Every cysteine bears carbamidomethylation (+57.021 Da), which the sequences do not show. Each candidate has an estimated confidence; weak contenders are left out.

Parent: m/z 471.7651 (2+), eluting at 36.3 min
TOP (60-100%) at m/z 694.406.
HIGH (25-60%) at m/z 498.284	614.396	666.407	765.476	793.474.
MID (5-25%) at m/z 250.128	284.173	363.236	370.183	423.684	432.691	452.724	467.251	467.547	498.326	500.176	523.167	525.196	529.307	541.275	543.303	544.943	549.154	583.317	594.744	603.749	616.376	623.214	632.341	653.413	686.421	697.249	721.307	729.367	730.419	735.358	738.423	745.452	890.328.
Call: LRPMPVVM
Assignment confidence: toss-up
Next best: none in contention
Observed mass: 941.516 Da
Peak labels: 498.284 [b4], 694.406 [b6], 765.476 [a7], 793.474 [b7]

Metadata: Species of origin: Caulobacter vibrioides NA1000. Sample conditions: strain: NA1000; medium: PYE. Digestion: trypsin. Which instrument? timsTOF Pro.